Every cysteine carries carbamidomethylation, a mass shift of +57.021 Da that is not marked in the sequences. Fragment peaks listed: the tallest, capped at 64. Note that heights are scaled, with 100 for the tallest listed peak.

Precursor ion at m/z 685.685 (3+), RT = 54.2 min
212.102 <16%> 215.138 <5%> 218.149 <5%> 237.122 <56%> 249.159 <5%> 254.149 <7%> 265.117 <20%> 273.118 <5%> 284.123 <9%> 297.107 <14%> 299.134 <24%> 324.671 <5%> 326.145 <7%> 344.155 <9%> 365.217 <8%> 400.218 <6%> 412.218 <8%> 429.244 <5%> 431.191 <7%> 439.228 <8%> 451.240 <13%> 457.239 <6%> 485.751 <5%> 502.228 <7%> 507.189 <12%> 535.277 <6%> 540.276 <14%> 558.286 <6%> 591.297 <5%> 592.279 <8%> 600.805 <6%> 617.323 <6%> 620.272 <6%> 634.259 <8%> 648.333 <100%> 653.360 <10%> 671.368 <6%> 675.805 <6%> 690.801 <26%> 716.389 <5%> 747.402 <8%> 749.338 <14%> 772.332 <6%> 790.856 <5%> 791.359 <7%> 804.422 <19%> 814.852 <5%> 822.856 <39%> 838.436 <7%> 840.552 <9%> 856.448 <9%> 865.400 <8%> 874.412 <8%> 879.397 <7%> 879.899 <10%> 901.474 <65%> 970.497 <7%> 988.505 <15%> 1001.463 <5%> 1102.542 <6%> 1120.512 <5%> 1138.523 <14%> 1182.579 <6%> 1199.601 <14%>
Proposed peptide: AGSGALTLGQPNSPGVPADFAK
Assignment confidence: 99%
Modified residues: none | Elemental formula: C90H143N25O30 | Matched intensity: 58% | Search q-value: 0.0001 | Observed mass: 2054.033 Da | Residues whose order the peaks leave open: A1-G4, G9-Q10, P17-D19, A21-K22
Fragment annotation:
648.333  y6
901.474  y9
299.134  internal-PNS
804.422  y8
212.102  internal-PN
988.505  y10
1199.601  y12
540.276  b7-H2O
451.240  y9++
653.360  b8-H2O
284.123  internal-PAD
344.155  b5
856.448  b10
439.228  b6-H2O
365.217  y3
747.402  y7
838.436  b10-H2O
254.149  internal-PGV
431.191  internal-PADF
502.228  internal-PADFA
970.497  y10-H2O
326.145  b5-H2O
558.286  b7
457.239  b6
400.218  internal-TLGQ
1182.579  y12-NH3
671.368  b8
1102.542  y11
591.297  y12-H2O++
324.671  y6++
215.138  internal-LT
218.149  y2
485.751  y10-H2O++
429.244  a6
273.118  b4

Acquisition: Digestion of the proteins employed trypsin. Instrument and fragmentation method: Orbitrap Fusion Lumos, HCD.